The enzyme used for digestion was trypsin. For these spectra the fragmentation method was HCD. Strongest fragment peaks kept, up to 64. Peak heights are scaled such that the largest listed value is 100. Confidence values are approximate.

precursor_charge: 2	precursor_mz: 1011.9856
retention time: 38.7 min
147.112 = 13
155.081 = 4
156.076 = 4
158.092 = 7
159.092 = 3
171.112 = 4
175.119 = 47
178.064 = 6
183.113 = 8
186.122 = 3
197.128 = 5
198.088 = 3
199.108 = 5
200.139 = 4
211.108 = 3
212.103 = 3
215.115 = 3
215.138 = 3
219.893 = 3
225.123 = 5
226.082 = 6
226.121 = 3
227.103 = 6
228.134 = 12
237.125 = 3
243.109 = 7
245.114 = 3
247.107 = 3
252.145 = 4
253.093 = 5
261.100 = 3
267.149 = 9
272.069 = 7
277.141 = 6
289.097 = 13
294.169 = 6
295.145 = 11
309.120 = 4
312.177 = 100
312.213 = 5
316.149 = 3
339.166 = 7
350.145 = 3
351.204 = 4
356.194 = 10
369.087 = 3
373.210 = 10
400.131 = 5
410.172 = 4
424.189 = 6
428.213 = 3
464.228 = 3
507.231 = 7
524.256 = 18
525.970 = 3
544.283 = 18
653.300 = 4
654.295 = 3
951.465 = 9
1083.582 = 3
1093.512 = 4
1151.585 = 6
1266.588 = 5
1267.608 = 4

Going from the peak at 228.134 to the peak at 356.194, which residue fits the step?
Difference 128.060, in line with glutamine (Q) (residue mass 128.059).

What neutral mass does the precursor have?
That works out to 2021.957 Da: (m/z − 1.00728) × 2.

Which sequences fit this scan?
LNQC(+57.02)QLDSINALEPDHR 0.99

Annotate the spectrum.
158.092 = y1-NH3; 175.119 = y1; 199.108 = int. EP-CO; 200.139 = a2; 211.108 = b2-NH3; 215.115 = int. NQ-CO; 227.103 = int. EP; 228.134 = b2; 243.109 = int. NQ; 253.093 = int. DH; 261.100 = int. QC(+57.02)-CO; 289.097 = int. QC(+57.02); 294.169 = y2-H2O; 312.177 = y2; 316.149 = int. LDS; 339.166 = b3-NH3; 350.145 = int. PDH; 356.194 = b3; 428.213 = int. NALE; 507.231 = y4-NH3; 524.256 = y4; 653.300 = y5; 951.465 = y8; 1151.585 = y10

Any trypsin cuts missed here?
No, none.

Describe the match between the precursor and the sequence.
From the calculated m/z, 1011.9867, an error of -1.1 ppm follows.